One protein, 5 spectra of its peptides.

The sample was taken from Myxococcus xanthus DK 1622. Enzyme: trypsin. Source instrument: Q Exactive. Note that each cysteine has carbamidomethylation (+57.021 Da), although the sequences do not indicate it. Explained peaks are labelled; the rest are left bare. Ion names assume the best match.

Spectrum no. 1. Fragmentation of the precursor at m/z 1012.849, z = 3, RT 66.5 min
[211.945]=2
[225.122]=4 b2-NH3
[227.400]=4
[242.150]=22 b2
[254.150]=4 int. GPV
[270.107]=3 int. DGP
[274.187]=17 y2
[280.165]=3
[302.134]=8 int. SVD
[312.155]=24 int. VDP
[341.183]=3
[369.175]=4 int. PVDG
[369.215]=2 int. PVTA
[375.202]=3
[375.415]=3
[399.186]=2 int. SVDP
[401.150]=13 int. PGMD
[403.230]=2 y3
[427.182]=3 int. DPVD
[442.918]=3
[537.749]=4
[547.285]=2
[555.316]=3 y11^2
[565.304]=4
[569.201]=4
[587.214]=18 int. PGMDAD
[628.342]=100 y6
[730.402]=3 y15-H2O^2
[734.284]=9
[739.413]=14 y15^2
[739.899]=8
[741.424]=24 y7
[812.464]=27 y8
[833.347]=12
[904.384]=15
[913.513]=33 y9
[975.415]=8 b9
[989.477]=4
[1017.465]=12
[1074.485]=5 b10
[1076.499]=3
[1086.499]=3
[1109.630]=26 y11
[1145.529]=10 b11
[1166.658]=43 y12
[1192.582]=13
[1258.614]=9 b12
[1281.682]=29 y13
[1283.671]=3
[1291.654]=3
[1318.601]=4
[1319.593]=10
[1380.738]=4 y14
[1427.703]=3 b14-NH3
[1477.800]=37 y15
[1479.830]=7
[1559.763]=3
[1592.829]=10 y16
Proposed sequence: LQPGMDADFVALSVDPVDGPVTALPGAEVR, probability 0.99

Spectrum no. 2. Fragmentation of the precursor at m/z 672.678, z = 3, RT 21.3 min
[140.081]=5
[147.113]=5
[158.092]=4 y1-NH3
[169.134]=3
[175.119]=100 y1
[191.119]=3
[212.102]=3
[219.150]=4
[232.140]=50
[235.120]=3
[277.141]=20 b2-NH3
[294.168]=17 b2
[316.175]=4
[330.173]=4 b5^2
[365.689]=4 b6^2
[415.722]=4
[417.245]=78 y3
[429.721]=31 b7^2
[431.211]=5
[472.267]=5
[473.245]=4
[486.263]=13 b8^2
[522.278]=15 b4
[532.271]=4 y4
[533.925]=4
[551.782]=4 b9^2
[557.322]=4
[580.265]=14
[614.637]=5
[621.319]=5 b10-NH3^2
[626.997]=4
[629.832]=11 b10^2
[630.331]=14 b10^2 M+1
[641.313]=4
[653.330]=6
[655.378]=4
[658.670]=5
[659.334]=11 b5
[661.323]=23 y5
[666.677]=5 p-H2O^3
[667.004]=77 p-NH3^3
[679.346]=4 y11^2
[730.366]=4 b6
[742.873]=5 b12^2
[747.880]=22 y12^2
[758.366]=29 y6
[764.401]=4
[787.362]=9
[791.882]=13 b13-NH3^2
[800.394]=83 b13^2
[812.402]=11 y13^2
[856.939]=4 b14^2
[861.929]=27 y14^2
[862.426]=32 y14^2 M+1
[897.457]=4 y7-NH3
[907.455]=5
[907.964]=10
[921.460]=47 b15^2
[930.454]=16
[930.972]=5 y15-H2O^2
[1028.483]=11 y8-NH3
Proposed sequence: HRVEHAQIMRPEDIER, probability 0.99

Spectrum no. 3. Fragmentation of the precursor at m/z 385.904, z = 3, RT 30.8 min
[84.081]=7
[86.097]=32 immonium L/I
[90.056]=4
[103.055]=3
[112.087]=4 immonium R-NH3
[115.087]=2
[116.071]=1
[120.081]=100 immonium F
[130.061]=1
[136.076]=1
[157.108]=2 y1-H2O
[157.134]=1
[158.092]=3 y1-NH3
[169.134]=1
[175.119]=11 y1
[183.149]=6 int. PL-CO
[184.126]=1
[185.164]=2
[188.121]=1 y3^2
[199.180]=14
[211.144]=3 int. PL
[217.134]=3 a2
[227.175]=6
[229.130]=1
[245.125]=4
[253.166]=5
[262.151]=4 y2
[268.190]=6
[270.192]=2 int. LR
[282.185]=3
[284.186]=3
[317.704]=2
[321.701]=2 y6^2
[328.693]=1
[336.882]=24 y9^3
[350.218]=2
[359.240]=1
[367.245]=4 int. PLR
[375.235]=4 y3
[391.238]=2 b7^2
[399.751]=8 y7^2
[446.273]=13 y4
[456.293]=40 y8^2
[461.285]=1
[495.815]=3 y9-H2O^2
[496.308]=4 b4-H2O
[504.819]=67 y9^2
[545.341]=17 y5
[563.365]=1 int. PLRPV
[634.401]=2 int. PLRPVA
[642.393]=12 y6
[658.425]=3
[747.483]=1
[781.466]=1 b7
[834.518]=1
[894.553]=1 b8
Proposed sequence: FPLRPVALSR, probability 0.99

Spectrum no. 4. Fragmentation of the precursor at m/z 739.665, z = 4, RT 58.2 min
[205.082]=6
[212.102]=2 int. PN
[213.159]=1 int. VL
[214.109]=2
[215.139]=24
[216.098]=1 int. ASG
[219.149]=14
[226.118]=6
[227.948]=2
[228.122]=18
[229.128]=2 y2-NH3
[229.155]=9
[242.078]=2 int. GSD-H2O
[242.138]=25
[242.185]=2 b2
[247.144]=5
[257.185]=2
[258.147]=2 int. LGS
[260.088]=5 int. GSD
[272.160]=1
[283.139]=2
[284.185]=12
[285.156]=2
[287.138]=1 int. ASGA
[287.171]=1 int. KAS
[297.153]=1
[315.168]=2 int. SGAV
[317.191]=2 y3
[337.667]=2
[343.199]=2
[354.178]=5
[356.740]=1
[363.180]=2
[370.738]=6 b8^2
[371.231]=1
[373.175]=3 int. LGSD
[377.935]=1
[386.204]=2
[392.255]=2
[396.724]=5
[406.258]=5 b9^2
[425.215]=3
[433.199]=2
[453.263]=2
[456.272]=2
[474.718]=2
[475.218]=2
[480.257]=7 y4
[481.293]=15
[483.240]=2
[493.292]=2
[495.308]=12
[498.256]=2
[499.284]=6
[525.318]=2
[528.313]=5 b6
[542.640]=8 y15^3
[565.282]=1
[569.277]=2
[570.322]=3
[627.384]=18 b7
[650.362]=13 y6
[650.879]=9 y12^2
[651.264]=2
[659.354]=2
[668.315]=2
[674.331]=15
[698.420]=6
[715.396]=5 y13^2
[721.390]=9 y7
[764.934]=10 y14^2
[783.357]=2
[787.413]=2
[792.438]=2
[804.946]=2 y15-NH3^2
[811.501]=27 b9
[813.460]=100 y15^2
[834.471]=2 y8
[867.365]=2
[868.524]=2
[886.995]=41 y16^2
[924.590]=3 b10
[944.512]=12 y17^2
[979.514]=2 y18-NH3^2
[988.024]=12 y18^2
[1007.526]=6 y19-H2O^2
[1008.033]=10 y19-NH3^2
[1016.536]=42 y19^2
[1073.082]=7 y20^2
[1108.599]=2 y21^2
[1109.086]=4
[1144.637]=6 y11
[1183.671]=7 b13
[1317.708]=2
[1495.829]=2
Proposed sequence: LKASGAVLALGSDFPVERPNVLAGLYAAR, probability 0.99

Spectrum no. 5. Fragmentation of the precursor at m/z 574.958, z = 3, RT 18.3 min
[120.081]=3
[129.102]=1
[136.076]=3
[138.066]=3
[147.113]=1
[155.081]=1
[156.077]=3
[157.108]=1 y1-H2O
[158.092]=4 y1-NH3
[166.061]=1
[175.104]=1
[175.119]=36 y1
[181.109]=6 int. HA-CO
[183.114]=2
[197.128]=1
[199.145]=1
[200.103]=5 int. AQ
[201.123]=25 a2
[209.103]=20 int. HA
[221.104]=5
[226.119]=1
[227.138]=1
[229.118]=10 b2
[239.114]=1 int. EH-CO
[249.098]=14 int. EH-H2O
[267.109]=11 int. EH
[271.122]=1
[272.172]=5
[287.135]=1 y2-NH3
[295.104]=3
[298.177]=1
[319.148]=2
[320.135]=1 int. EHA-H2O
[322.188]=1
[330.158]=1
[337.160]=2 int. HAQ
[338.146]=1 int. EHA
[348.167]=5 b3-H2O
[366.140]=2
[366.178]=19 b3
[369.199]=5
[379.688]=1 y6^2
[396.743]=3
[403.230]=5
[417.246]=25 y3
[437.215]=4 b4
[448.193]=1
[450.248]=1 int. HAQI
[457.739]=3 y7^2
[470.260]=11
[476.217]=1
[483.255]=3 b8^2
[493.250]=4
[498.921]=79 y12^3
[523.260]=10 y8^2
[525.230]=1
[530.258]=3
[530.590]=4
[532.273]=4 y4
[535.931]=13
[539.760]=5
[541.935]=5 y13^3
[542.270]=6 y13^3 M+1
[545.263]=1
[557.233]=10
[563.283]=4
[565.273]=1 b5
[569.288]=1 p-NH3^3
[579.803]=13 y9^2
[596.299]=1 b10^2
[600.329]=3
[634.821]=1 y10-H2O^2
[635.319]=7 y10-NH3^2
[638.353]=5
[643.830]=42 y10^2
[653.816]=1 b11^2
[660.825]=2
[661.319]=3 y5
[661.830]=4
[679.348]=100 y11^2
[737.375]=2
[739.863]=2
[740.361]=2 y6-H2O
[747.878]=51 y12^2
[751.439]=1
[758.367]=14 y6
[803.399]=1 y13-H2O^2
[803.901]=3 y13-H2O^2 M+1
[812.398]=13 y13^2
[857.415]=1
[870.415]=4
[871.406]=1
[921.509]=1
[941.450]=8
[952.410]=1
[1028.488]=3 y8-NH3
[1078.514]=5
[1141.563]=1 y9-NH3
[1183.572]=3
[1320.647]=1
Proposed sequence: VEHAQIMRPEDIER, probability 0.99

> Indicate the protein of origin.
Lipoprotein (MXAN_0659, Q1DEJ6).

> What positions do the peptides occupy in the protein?
FPLRPVALSR (200-209), HRVEHAQIMRPEDIER (428-443), VEHAQIMRPEDIER (430-443), LKASGAVLALGSDFPVERPNVLAGLYAAR (483-511), LQPGMDADFVALSVDPVDGPVTALPGAEVR (556-585).

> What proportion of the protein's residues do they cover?
85 of the 600 residues, or 14%.